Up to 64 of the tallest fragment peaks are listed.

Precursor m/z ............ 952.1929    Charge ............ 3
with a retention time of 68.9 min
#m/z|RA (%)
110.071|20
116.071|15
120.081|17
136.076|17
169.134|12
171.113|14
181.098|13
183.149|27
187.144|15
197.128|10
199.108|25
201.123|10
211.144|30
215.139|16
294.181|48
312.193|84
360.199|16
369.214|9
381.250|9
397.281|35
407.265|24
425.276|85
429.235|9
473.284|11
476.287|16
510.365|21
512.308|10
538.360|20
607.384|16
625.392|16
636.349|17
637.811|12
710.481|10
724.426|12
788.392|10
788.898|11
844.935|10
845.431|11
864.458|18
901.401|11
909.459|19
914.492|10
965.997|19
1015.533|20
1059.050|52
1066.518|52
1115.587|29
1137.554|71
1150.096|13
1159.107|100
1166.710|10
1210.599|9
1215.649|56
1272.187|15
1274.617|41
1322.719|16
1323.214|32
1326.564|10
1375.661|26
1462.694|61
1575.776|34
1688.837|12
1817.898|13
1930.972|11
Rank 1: LPTLISLSVIEILSTHASDEVYLGQR
Confidence: 99%
Modified residues: none | Elemental formula: C128H212N32O41 | Precursor mass error: +2.8 ppm | Share of listed intensity explained: 90% | Bonds covered: 21 of 25 | Residues the ladder does not order: S18-D19, E20-V21, G24-R26
Fragment assignments: 110.071: immonium H; 136.076: immonium Y; 171.113: internal LG; 181.098: internal PT-H2O; 183.149: a2; 187.144: internal TL-CO; 197.128: internal TL-H2O; 199.108: internal PT; 201.123: internal IS; 211.144: b2; 215.139: internal TL; 294.181: b3-H2O; 312.193: b3; 360.199: y3; 397.281: a4; 407.265: b4-H2O; 425.276: b4; 429.235: internal SVIE; 473.284: y4; 510.365: a5; 512.308: internal PTLIS; 538.360: b5; 607.384: b6-H2O; 625.392: b6; 636.349: y5; 637.811: y11(2+); 788.392: y14(2+); 788.898: y14(2+)+i; 844.935: y15(2+); 845.431: y15(2+)+i; 864.458: y7; 909.459: y16(2+); 914.492: y25(3+); 965.997: y17(2+); 1015.533: y18(2+); 1059.050: y19(2+); 1066.518: y9; 1115.587: y20(2+); 1137.554: y10; 1150.096: y21-H2O(2+); 1159.107: y21(2+); 1166.710: b11; 1215.649: y22(2+); 1272.187: y23(2+); 1274.617: y11; 1322.719: y24(2+); 1323.214: y24(2+)+i; 1375.661: y12; 1462.694: y13; 1575.776: y14; 1817.898: y16

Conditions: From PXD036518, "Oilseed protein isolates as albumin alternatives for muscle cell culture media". The proteins were cleaved with trypsin. MS instrument: Orbitrap Exploris 480 | fragmentation: HCD.